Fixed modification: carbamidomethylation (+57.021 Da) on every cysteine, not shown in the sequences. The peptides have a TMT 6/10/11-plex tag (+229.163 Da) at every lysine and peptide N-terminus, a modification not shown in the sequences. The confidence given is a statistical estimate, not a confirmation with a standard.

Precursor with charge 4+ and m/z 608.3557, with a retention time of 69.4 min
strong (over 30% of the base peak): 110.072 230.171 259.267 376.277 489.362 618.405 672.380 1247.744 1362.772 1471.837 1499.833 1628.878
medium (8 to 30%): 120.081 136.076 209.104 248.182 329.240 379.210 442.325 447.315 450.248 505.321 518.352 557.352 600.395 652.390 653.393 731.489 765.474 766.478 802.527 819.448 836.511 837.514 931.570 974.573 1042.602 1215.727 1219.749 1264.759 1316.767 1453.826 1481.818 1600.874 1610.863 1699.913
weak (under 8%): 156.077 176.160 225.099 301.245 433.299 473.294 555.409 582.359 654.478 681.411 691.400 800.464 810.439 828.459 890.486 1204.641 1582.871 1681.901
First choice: VLN(+0.98)DFAKNHEALEIK picked at isotope +1
Posterior probability: 0.45
Lower-ranked matches: VLN(+0.98)DFAKN(+0.98)HEALEIK - 0.45
The 1 Da shift has two readings: isotope or deamidation.
From protein: Large ribosomal subunit protein uL10 (rplJ, P42923); Species: Bacillus subtilis; Observed mass: 2429.394 Da (M+1 peak)
Annotation (first sequence): y1 376.28 | y2 489.36 | y3 618.41 | y4 731.49 | y5 802.53 | y6 931.57 | b1 329.24 | b2 442.33 | b3 557.35 | b4 672.38 | b5 819.45 | b6 890.49 | b7 1247.74 | y3-H2O 600.40 | b9-NH3 1481.82 | b10-NH3 1610.86 | b11-NH3 1681.90 | a1 301.25 | a7 1219.75 | int. DFAK 691.40 | immonium H 110.07 | immonium F 120.08 | intact tag 230.17

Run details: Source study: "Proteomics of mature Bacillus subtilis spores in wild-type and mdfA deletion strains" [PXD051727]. The sample was obtained from Bacillus subtilis PY79. Experimental condition: strain: PY79; material: mature spores; extract: high pH reversed-phase peptide fraction; fraction: 4. Digestion enzyme: trypsin. The spectra were recorded on Orbitrap Fusion.